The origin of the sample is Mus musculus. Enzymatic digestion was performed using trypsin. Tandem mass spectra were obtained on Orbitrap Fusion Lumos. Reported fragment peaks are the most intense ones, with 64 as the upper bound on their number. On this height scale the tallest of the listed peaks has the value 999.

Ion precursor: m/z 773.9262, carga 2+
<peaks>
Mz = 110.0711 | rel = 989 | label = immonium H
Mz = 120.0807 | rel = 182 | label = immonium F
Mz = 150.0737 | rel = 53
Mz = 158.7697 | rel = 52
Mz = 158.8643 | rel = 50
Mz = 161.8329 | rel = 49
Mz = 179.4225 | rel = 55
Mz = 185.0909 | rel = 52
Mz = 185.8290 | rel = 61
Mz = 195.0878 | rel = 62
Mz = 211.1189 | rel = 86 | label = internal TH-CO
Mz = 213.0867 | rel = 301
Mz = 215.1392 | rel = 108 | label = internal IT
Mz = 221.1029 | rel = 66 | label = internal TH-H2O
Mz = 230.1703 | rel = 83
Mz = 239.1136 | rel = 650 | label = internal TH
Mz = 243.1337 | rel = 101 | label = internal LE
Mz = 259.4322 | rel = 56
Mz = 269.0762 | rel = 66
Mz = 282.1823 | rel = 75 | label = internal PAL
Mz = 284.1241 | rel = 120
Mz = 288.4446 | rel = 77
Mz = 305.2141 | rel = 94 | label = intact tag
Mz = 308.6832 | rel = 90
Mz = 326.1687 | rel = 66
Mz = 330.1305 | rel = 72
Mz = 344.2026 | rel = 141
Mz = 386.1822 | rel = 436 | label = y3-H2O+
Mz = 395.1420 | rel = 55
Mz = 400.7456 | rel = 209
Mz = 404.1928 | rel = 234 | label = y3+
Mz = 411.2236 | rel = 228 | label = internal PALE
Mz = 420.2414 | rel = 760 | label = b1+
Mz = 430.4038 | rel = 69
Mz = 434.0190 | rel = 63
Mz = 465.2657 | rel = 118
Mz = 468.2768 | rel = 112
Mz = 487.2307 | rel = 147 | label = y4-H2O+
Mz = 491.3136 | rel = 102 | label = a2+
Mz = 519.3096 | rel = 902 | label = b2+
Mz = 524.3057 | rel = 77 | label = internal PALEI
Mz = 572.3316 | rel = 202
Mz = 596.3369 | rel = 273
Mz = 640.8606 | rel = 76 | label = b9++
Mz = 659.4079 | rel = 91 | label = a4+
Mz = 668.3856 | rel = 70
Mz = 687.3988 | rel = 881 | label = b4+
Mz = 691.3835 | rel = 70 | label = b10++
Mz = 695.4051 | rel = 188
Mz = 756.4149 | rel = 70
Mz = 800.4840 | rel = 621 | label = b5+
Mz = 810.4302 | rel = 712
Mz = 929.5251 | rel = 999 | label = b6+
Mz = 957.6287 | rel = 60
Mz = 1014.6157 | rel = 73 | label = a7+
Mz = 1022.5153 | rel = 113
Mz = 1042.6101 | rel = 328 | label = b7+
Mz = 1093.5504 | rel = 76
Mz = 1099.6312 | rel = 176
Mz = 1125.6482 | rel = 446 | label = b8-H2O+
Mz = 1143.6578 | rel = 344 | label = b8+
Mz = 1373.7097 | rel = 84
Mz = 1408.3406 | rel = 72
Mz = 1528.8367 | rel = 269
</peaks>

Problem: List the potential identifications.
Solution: (tmtpro)-DVPALEITHTF
Certainty: 99%
Close rivals: none